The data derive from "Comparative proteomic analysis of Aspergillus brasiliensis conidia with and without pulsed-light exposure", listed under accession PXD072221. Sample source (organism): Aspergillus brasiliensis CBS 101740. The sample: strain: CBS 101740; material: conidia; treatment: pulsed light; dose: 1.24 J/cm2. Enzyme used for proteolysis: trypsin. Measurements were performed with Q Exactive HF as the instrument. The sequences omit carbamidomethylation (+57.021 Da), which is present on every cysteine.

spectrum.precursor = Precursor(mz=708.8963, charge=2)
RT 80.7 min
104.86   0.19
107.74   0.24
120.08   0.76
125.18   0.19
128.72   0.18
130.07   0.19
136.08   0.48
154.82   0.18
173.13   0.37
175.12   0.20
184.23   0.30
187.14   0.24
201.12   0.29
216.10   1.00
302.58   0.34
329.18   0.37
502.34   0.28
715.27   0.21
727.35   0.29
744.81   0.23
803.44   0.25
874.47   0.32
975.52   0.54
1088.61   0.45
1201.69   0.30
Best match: SQLLTAWDTLIR
Estimated probability: 0.99
Mods: none; Monoisotopic mass: 1415.7773 Da; Backbone bonds with an ion: 7 of 11; Protein match: Aldehyde dehydrogenase domain-containing protein (ASPBRDRAFT_33549, A0A1L9U9A8); Measured neutral mass: 1415.778 Da; Order not shown by the fragments: S1-Q2, W7-D8, T9-I11
Annotated peaks: 175.12 is y1+, 216.10 is b2+, 329.18 is b3+, 502.34 is y4+, 803.44 is y6+, 874.47 is y7+, 975.52 is y8+, 1088.61 is y9+, 1201.69 is y10+